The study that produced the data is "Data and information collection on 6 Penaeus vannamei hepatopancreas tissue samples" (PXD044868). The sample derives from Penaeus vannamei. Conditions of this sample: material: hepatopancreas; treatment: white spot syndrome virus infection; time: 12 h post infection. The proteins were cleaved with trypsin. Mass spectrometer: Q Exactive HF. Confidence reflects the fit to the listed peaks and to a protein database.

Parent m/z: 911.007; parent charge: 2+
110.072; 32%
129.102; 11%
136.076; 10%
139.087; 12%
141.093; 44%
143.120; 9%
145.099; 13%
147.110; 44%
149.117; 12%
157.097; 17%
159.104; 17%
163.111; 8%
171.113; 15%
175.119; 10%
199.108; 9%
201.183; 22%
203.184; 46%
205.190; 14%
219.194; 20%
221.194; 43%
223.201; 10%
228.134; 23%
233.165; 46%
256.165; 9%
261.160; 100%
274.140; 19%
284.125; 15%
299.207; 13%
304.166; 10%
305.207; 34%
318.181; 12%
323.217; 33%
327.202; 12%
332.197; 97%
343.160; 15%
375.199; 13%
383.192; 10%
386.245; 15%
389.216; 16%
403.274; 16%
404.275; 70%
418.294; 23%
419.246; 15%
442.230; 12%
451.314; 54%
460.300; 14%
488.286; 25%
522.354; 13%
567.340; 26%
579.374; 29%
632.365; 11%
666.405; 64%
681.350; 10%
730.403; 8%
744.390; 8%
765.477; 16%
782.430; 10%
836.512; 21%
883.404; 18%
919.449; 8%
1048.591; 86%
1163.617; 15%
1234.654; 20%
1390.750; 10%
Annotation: y1 = 451.314 | y2 = 522.354 | y3 = 579.374 | y4 = 666.405 | y5 = 765.477 | y6 = 836.512 | y8 = 1048.591 | y9 = 1163.617 | y10 = 1234.654 | y12 = 1390.750 | b2 = 261.160 | b3 = 332.197 | b5 = 488.286 | a2 = 233.165 | internal AVG = 228.134 | internal VGV = 256.165 | internal ADP = 284.125 | internal AVGV = 327.202 | internal GVAD = 343.160 | internal VADP = 383.192
Candidate: FLAVGVADPDAVSGAK[iTRAQ8plex] - 0.99
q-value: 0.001 | Protein match: Fibronectin type-III domain-containing protein (C7M84_009145, A0A3R7PHX2) | Protein positions: 1878-1893 | Protein's organism: Penaeus vannamei